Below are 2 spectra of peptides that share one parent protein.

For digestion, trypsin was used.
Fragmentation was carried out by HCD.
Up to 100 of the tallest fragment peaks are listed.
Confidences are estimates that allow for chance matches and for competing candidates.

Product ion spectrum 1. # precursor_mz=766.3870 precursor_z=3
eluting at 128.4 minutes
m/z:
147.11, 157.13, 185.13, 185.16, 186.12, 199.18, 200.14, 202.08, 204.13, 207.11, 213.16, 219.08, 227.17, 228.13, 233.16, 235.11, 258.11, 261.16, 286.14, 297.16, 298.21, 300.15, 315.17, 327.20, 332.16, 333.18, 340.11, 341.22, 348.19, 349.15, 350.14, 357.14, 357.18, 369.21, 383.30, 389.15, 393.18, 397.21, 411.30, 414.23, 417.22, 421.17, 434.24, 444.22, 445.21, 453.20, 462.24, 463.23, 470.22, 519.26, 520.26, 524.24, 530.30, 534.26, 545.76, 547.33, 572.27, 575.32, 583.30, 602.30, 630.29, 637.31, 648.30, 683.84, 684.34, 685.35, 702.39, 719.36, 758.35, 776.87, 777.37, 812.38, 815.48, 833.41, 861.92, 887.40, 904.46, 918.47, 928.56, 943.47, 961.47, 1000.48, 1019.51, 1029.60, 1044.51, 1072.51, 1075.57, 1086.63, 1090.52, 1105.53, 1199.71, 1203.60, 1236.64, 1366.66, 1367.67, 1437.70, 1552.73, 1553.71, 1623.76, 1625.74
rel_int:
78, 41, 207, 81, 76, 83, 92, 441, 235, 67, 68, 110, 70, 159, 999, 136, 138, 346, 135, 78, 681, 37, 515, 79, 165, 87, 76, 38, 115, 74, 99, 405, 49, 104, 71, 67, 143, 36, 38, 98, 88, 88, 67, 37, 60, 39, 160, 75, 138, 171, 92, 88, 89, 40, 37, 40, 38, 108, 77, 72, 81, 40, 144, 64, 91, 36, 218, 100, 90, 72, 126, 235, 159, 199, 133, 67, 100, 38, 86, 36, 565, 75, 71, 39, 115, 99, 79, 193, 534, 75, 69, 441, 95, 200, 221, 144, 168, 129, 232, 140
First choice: LFSNLVADAYLEGAK(cam)EWEGK
Estimated confidence: fairly confident, 90%
Peaks accounted for: 147.11 y1 | 185.16 int. LV-CO | 186.12 y2-H2O | 200.14 int. NL-CO | 202.08 int. SN | 204.13 y2 | 207.11 int. FS-CO | 213.16 int. LV | 228.13 int. NL | 233.16 a2 | 235.11 int. FS | 258.11 int. ADA | 261.16 b2 | 286.14 int. VAD | 300.15 int. LEG | 315.17 y3-H2O | 327.20 int. NLV | 333.18 y3 | 348.19 b3 | 349.15 int. FSN | 350.14 int. DAY | 357.18 int. VADA | 414.23 int. SNLV | 417.22 y6²⁺ | 421.17 int. ADAY | 434.24 a4 | 444.22 b4-H2O | 445.21 b4-NH3 | 462.24 b4 | 519.26 y4 | 545.76 y9²⁺ | 547.33 a5 | 575.32 b5 | 602.30 y10²⁺ | 630.29 y5-H2O | 648.30 y5 | 683.84 y11²⁺ | 684.34 y11²⁺ iso1 | 719.36 y12²⁺ | 776.87 y13²⁺ | 777.37 y13²⁺ iso1 | 812.38 y14²⁺ | 833.41 y6 | 861.92 y15²⁺ | 904.46 y7 | 918.47 y16²⁺ | 943.47 y8-H2O | 961.47 y8 | 1072.51 y9-H2O | 1090.52 y9 | 1203.60 y10 | 1366.66 y11 | 1367.67 y11 iso1 | 1437.70 y12 | 1552.73 y13 | 1623.76 y14

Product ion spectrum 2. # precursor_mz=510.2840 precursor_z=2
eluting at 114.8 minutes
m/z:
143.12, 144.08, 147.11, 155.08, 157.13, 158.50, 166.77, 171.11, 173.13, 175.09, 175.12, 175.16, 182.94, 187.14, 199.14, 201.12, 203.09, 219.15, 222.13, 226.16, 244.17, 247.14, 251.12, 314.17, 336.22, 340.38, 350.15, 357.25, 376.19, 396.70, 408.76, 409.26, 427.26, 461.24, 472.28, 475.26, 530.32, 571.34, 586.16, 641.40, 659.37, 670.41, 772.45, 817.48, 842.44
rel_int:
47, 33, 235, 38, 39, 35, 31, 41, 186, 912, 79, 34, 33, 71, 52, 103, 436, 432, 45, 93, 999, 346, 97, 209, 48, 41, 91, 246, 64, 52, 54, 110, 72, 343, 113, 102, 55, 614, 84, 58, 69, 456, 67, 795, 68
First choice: AMFVVDLPK
Estimated confidence: confident, 99%
Peaks accounted for: 147.11 y1 | 175.09 a2 | 199.14 int. VV | 203.09 b2 | 219.15 int. FV-CO | 226.16 y2-H2O | 244.17 y2 | 247.14 int. FV | 314.17 int. VVD | 350.15 b3 | 357.25 y3 | 427.26 int. VVDL | 461.24 int. FVVD | 472.28 y4 | 571.34 y5 | 670.41 y6 | 817.48 y7

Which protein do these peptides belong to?
Small ribosomal subunit protein uS2 (rpsB, Q6MGY6, Bdellovibrio bacteriovorus).

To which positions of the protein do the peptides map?
AMFVVDLPK (160-168), LFSNLVADAYLEGAKEWEGK (212-231).

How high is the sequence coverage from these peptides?
29 of the 313 residues, or 9%.